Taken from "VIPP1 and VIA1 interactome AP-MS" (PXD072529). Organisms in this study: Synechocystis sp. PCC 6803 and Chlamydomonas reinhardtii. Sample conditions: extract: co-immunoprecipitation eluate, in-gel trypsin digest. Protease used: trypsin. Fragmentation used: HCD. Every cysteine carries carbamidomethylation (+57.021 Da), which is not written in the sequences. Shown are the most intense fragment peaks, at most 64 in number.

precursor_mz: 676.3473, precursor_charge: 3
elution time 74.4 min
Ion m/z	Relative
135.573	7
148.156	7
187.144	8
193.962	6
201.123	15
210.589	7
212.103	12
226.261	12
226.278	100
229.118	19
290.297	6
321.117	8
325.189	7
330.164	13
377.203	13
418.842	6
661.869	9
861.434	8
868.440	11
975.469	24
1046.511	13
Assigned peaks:
- 201.123: a(2)
- 229.118: b(2)
- 325.189: int. PNL
- 330.164: b(3)
- 377.203: y(3)
- 861.434: y(8)
- 868.440: b(8)
- 975.469: y(9)
- 1046.511: y(10)
Peptide: VETIVDPNLANDQAAVTEK
Estimated probability: 0.90
Formula: C86H143N23O33; Monoisotopic mass: 2026.0219 Da; Explained intensity: 40%; Bond coverage: 7 of 18; Source protein: Uncharacterized protein (CHLRE_14g630847v5, A8IUU3); Protein's organism: Chlamydomonas reinhardtii; Precursor neutral mass: 2026.020 Da